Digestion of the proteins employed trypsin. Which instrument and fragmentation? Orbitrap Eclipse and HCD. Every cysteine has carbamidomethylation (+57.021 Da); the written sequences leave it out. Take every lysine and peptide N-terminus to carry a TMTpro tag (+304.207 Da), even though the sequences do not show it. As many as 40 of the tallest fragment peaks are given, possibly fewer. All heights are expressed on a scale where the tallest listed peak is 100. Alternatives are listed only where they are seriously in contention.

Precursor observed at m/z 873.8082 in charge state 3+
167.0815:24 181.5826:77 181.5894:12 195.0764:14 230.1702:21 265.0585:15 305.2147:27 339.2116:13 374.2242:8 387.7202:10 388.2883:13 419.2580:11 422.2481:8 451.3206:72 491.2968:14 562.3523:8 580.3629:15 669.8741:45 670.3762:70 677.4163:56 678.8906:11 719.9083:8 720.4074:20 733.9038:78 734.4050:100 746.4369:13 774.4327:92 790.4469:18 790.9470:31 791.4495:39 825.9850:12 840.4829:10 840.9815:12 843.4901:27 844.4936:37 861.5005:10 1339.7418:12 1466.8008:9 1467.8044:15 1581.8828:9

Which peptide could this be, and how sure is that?
KEDLEDQIVPS[Phospho]PEK 99%

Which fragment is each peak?
305.2147 is whole tag; 339.2116 is y3 2+; 422.2481 is y5-H3PO4 2+; 451.3206 is y1; 491.2968 is b3 2+; 562.3523 is y2-H2O; 580.3629 is y2; 669.8741 is b6 2+; 670.3762 is b6 2+ isotope; 677.4163 is y3; 733.9038 is b7 2+; 734.4050 is b7 2+ isotope; 746.4369 is y4-H3PO4; 790.4469 is b8 2+; 790.9470 is b8 2+ isotope; 791.4495 is b8 2+ 2nd isotope; 843.4901 is y5-H3PO4; 1466.8008 is b7; 1467.8044 is b7 isotope

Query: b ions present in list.
b3, b6, b7 and b8.

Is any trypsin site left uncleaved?
1, on the C-terminal side of K1.

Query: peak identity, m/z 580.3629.
Ion y2 is the peak at m/z 580.3629: the last 2 residues (EK), charge 1+.